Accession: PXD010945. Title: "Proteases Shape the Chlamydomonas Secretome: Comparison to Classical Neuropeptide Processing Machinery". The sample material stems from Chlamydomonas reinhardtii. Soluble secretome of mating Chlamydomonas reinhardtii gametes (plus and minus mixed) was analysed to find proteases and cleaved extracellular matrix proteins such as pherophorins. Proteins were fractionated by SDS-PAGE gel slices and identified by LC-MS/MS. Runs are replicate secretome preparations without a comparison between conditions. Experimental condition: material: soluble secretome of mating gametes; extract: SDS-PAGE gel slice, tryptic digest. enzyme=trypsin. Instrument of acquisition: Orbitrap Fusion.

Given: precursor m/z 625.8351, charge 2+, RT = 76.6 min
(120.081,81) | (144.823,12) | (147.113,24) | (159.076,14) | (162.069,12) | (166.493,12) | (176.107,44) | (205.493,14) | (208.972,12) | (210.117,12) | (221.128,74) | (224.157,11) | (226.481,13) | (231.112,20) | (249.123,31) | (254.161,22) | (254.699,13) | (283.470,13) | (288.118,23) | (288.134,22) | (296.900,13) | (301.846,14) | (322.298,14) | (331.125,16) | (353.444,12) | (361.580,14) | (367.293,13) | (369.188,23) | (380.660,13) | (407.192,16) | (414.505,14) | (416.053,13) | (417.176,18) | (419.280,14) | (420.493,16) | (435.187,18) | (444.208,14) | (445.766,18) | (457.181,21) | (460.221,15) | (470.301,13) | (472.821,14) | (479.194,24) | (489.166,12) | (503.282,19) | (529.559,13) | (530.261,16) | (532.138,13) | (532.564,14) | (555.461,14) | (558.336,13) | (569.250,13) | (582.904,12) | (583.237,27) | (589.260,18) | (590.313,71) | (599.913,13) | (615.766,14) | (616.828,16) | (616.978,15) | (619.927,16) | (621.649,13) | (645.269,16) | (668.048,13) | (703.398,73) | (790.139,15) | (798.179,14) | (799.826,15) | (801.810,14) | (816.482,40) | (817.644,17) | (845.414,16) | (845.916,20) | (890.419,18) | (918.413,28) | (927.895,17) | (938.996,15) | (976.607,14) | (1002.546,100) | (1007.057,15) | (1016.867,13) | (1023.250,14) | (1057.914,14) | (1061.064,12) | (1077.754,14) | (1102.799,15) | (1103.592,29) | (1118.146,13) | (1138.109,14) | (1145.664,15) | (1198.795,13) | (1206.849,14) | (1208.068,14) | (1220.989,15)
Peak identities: 147.113 y1+ +K, 503.282 y4+ +QDL, 590.313 y5+ +S, 703.398 y6+ +I, 816.482 y7+ +L, 1002.546 y9+ +GE, 1103.592 y10+ +T, 249.123 b2+ +FT, 435.187 b4+ +GE, 231.112 b2-H2O+, 288.134 b3-H2O+, 417.176 b4-H2O+, 530.261 b5-H2O+, 221.128 a2+, 407.192 a4+, 616.828 p-H2O++, 288.118 internal-TGE, 331.125 internal-SQD, 444.208 internal-ISQD, 120.081 imm(F)
Candidate peptides:
1. FTGELISQDLK: 99%
Elemental formula: C56H91N13O19 | Backbone bonds with an ion: 7 of 10 | From protein: peptidylprolyl isomerase (CHLRE_02g095122v5, A0A2K3E1T2) | Location: 128-138 | Observed mass: 1249.656 Da | Residues whose order the peaks leave open: G3-E4, Q8-L10